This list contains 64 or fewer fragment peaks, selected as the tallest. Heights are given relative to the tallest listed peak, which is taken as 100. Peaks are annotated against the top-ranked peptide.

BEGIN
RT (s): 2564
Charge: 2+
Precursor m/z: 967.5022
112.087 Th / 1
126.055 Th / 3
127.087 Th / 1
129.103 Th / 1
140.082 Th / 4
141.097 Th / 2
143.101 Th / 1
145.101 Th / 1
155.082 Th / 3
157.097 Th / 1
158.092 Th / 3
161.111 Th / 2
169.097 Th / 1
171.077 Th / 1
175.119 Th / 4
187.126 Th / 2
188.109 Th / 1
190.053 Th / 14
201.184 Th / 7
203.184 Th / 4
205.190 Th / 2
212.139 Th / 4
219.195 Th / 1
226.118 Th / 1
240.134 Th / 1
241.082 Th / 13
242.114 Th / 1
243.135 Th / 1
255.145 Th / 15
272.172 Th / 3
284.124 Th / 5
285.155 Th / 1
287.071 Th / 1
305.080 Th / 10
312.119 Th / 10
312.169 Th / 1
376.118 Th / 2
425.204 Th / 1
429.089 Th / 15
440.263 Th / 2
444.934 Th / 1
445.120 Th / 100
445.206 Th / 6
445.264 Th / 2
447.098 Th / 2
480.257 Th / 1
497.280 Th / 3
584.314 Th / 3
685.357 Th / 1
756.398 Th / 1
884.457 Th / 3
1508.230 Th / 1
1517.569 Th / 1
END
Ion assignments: 255.145 [y2-NH3]; 190.053 [b1]; 241.082 [b2-CH4SO]; 305.080 [b2]; 312.119 [b3-CH4SO]; 175.119 [y1]; 272.172 [y2]; 584.314 [y6]; 497.280 [y5]; 158.092 [y1-NH3]; 884.457 [y10]; 376.118 [b3]; 440.263 [y4]; 425.204 [b4-CH4SO]; 242.114 [int(SGP)]; 480.257 [y5-NH3]; 112.087 [Imm-R-NH3]; 226.118 [int(GPA)]; 287.071 [b2-H2O]; 756.398 [y8]; 685.357 [y7]
Best candidate: [Acetyl]-M[Oxidation]DALEK[iTRAQ8plex]GAATSGPAPR
Match confidence: 99%
Modifications: acetylation on the N-terminus, oxidation on M1 and an iTRAQ 8-plex tag on K6 | Elemental formula: C74[13C]7H136N23[15N]O28S | Backbone bonds with an ion: 11 of 15 | Neutral mass: 1932.990 Da

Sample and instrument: Organism(s): Rattus rattus. Sample details: material: INS-1E insulinoma cells; strain: INS-1E. Protein cleavage by trypsin. The peptide ions were fragmented by HCD; the mass spectrometer was LTQ Orbitrap Velos.